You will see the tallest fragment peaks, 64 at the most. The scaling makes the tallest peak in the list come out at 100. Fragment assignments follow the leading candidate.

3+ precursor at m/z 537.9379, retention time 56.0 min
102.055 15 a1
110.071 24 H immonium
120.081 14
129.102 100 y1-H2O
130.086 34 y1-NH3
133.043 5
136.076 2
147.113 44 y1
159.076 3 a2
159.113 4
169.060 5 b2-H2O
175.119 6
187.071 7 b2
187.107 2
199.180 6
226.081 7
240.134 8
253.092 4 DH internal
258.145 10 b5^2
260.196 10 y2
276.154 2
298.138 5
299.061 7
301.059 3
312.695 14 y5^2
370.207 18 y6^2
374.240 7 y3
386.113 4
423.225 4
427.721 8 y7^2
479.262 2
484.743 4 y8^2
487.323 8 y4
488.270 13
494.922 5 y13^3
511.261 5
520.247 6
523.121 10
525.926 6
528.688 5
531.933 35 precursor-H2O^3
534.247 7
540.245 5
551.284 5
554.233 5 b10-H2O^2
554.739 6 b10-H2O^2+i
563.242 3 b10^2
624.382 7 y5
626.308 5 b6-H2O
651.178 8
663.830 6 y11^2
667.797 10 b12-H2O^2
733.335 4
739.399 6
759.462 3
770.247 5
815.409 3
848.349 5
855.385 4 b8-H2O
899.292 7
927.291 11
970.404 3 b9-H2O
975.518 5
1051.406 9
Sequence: EGVKTENN[Deamidated]DHINLK
Match probability: 95%
Modified residues: deamidation on N8
Elemental formula: C67H110N20O26
Monoisotopic mass: 1610.7900 Da
Intensity explained: 66%
Backbone bonds with an ion: 12 of 13
Protein: Small ubiquitin-related modifier 2 (SUMO2, P61956)
Species: Homo sapiens
Measured neutral mass: 1610.792 Da

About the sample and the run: The sample derives from Homo sapiens. Conditions of this sample: strain: primary erythroid progenitor (CFU-E) cells; material: whole cell lysate; clinical group: healthy donor; treatment: unstimulated, growth factor deprived; method: label-free LC-MS/MS, Q Exactive. The proteins had been digested by trypsin. Fragmentation mode: HCD.